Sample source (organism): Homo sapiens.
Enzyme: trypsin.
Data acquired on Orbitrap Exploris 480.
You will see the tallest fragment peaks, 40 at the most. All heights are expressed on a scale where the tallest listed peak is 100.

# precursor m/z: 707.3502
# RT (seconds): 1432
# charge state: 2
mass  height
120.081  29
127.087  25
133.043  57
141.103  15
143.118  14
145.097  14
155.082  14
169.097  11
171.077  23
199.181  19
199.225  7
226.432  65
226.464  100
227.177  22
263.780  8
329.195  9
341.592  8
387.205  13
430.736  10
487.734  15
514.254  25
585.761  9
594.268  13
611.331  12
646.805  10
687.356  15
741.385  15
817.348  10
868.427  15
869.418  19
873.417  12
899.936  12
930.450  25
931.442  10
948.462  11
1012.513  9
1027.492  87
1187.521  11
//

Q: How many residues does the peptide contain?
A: The peptide is 13 residues long.

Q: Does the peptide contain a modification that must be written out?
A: Yes, list carbamidomethylation on C3.

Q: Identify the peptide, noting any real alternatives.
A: ILC(cam)PGGEGFRPNP [confident]

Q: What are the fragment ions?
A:
- y10, 1027.492
- imm C(cam), 133.043
- imm F, 120.081
- y10 2+, 514.254
- y9, 930.450
- b2, 227.177
- a2, 199.181
- y6, 687.356
- y11 2+, 594.268
- b3, 387.205
- y8, 873.417
- y11, 1187.521
- b9, 931.442
- y11-NH3 2+, 585.761

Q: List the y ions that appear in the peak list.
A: y6, y8, y9, y10 and y11.

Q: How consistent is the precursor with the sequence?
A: Calculated m/z: 707.3508; error: -0.9 ppm.

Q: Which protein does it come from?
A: Fibrillin-1 (FBN1, P35555), residues 1587 to 1599.